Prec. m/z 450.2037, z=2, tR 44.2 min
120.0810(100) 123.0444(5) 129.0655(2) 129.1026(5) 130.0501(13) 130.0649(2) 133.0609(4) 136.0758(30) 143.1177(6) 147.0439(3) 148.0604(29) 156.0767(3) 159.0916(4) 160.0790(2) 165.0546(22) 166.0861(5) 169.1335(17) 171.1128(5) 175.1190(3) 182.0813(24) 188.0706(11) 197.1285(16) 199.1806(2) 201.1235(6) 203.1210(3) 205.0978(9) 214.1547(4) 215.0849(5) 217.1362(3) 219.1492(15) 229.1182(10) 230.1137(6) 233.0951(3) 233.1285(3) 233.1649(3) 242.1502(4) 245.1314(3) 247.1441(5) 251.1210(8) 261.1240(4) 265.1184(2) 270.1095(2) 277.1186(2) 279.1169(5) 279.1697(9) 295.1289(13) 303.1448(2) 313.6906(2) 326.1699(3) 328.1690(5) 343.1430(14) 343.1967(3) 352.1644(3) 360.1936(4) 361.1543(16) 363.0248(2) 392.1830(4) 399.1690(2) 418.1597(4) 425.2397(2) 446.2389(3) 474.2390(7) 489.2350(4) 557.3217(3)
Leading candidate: MTQIMFE 95%
Formula: C39H62N8O12S2
Precursor mass error: -0.0 ppm
Cleavages seen: 5 of 6
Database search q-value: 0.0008
Neutral mass: 898.393 Da
Peptide ends: one end was not made by the enzyme
Matched peaks:
120.0810(100)(F immonium) 123.0444(5)(unassigned) 129.0655(2)(unassigned) 129.1026(5)(unassigned) 130.0501(13)(y_1-H2O) 130.0649(2)(unassigned) 133.0609(4)(unassigned) 136.0758(30)(unassigned) 143.1177(6)(unassigned) 147.0439(3)(unassigned) 148.0604(29)(y_1) 156.0767(3)(unassigned) 159.0916(4)(unassigned) 160.0790(2)(unassigned) 165.0546(22)(unassigned) 166.0861(5)(unassigned) 169.1335(17)(unassigned) 171.1128(5)(unassigned) 175.1190(3)(unassigned) 182.0813(24)(unassigned) 188.0706(11)(unassigned) 197.1285(16)(unassigned) 199.1806(2)(unassigned) 201.1235(6)(unassigned) 203.1210(3)(unassigned) 205.0978(9)(a_2) 214.1547(4)(internal-QI-CO) 215.0849(5)(b_2-H2O) 217.1362(3)(internal-IM-CO) 219.1492(15)(unassigned) 229.1182(10)(unassigned) 230.1137(6)(internal-TQ) 233.0951(3)(b_2) 233.1285(3)(unassigned) 233.1649(3)(unassigned) 242.1502(4)(internal-QI) 245.1314(3)(internal-IM) 247.1441(5)(unassigned) 251.1210(8)(internal-MF-CO) 261.1240(4)(unassigned) 265.1184(2)(unassigned) 270.1095(2)(unassigned) 277.1186(2)(y_2-H2O) 279.1169(5)(internal-MF) 279.1697(9)(unassigned) 295.1289(13)(y_2) 303.1448(2)(unassigned) 313.6906(2)(unassigned) 326.1699(3)(unassigned) 328.1690(5)(unassigned) 343.1430(14)(b_3-H2O) 343.1967(3)(internal-TQI) 352.1644(3)(unassigned) 360.1936(4)(unassigned) 361.1543(16)(b_3) 363.0248(2)(unassigned) 392.1830(4)(unassigned) 399.1690(2)(unassigned) 418.1597(4)(unassigned) 425.2397(2)(unassigned) 446.2389(3)(unassigned) 474.2390(7)(b_4) 489.2350(4)(unassigned) 557.3217(3)(unassigned)

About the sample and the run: Sample from Mus musculus. Sample conditions: material: kidney mitochondrial membranes; genotype: Ndufs4 knockout (-/-); health: Leigh syndrome model; time: age 4-5 weeks. Digested with trypsin. Measured on Q Exactive HF (HCD).